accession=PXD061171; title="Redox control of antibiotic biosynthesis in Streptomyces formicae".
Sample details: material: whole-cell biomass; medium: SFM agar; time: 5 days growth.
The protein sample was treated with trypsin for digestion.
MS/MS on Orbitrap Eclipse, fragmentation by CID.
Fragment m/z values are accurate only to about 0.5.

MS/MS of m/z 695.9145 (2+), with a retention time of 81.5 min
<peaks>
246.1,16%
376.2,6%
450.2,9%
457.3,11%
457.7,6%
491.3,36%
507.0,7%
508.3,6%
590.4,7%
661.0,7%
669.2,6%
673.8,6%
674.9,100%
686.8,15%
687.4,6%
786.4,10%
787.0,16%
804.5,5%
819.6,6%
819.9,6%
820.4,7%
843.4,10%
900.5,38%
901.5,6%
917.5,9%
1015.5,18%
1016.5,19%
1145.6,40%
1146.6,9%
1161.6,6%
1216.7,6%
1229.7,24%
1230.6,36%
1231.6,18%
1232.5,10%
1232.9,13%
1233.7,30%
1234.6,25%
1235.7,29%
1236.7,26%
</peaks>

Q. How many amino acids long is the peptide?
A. 10 residues long.

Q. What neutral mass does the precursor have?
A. Taking the proton mass 1.00728 off the m/z and then multiplying by 2 gives 1389.814 Da.

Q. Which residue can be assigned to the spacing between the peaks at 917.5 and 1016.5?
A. The observed gap, 99.0, agrees with the residue mass of valine (V), 99.1.

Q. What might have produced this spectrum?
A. [TMTpro]-ADVLTLVEAR
Match confidence: 99%

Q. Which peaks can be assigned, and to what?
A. {"y2+": 246.1, "y8+": 900.5, "y9+": 1015.5, "y9++": 508.3, "b1+": 376.2, "b2+": 491.3, "b3+": 590.4, "b5+": 804.5, "b6+": 917.5, "b7+": 1016.5, "b8+": 1145.6, "b9+": 1216.7, "b5-H2O+": 786.4, "prec-H2O++": 686.8, "y8+ 13C": 901.5, "b8+ 13C": 1146.6}

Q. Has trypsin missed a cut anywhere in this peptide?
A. There are none.

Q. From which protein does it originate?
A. Suppressor of fused-like domain-containing protein (KY5_5265, A0A291QFP9), residues 2 to 11.

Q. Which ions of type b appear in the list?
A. b1, b2, b3, b5, b6, b7, b8 and b9.